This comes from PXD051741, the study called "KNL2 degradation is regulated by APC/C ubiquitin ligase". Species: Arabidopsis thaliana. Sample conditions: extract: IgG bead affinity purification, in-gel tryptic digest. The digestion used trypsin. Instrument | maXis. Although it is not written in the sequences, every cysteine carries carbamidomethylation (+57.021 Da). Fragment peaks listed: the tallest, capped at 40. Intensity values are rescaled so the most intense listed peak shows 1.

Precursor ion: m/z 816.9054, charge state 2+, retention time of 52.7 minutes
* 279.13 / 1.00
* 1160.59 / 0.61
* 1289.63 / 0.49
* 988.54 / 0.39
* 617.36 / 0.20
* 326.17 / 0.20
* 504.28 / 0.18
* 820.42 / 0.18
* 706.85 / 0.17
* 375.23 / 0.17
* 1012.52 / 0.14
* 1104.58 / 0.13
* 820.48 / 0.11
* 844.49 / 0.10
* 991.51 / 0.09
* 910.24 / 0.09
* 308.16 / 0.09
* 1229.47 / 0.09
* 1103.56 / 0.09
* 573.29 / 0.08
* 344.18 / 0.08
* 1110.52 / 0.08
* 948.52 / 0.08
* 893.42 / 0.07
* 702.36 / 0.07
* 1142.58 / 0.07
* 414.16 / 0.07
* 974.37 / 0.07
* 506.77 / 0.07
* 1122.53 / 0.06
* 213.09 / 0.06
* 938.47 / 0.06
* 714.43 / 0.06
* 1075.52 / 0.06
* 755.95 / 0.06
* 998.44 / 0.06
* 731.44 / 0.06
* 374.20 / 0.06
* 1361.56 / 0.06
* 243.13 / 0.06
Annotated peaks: 375.23 -> y3; 504.28 -> y4; 617.36 -> y5; 844.49 -> y7; 988.54 -> y9; 1103.56 -> y10; 1160.59 -> y11; 1289.63 -> y12; 344.18 -> b3; 1142.58 -> y11-H2O; 213.09 -> b2-H2O; 326.17 -> b3-H2O; 998.44 -> b10-H2O; 243.13 -> internal-IE
Putative peptide: ETIEGDGSNLLESLR
Certainty: secure
Elemental formula: C67H113N19O28; Calculated mass: 1631.8002 Da; Explained intensity: 47%; Backbone bonds with an ion: 8 of 14; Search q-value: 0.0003; Order taken from the database: E1-I3, G7-S8, N9-L10, S13-R15